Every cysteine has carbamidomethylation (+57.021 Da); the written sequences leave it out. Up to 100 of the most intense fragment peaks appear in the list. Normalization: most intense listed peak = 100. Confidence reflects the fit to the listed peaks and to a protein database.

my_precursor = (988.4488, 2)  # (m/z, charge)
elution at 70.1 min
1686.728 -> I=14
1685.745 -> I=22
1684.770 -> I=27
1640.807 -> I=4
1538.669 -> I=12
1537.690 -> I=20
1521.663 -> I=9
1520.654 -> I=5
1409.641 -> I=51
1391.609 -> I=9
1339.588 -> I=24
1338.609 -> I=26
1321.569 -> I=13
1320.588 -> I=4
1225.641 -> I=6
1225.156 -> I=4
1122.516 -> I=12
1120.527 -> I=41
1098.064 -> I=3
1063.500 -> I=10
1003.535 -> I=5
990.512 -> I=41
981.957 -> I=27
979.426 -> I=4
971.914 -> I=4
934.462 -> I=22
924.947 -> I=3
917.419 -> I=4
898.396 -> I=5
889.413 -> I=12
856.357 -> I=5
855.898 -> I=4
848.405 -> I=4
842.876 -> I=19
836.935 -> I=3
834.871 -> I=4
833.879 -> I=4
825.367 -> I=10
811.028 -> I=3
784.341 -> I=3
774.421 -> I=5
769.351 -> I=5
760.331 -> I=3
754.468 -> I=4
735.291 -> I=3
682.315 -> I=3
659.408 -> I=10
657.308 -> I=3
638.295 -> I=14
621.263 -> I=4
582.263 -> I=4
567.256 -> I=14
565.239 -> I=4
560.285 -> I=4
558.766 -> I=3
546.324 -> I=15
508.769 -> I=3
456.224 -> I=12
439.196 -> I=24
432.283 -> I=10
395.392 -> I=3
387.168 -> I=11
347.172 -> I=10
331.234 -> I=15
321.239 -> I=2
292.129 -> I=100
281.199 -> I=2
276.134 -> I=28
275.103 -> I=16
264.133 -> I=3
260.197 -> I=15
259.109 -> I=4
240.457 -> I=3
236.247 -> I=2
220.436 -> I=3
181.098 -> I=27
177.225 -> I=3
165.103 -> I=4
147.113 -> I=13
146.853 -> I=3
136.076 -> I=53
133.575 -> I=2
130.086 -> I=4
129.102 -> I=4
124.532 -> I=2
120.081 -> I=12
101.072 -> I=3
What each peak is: y1 = 147.11; y2 = 260.20; y3 = 331.23; y4 = 432.28; y5 = 546.32; y6 = 659.41; y7 = 774.42; y8 = 934.46; y9 = 1063.50; y10 = 1120.53; y11 = 1338.61; y12 = 1409.64; y13 = 1537.69; y13++ = 769.35; y14 = 1684.77; y14++ = 842.88; b2 = 292.13; b3 = 439.20; b4 = 567.26; b5 = 638.30; b6 = 856.36; y1-H2O = 129.10; y1-NH3 = 130.09; y11-H2O = 1320.59; y11-NH3 = 1321.57; y12-H2O = 1391.61; y13-NH3 = 1520.65; y13-H2O++ = 760.33; y14-H2O++ = 833.88; y15-NH3++ = 898.40; b2-NH3 = 275.10; b5-NH3 = 621.26; a2 = 264.13; p-H2O++ = 979.43; int. QF = 276.13; int. FQA = 347.17; int. FQAW(diox) = 565.24; immonium Q = 101.07; immonium F = 120.08; immonium Y = 136.08; y13-NH3 isotope = 1521.66
Peptide: YQFQAW(diox)GECDLNTALK
Chance of being right: 0.90
Modifications: dioxidation on W6
Calculated mass: 1974.8782 Da
Mass error: +2.5 ppm
Matched intensity: 66%
Backbone bonds with an ion: 14 of 15
Taxon: Rattus norvegicus
Measured neutral mass: 1974.883 Da
Residues whose order the peaks leave open: Y1-Q2

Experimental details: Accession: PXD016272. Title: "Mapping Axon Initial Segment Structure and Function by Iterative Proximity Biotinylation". Organism(s): Rattus norvegicus. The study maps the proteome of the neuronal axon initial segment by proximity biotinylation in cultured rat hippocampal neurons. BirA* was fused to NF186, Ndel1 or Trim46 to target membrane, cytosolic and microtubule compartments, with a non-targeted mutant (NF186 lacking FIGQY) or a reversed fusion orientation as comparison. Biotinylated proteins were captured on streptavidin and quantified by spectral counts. Experimental condition: strain: Sprague-Dawley; material: primary hippocampal neurons; extract: streptavidin pull-down of biotinylated proteins. Protein cleavage by trypsin. The spectra were recorded with HCD fragmentation.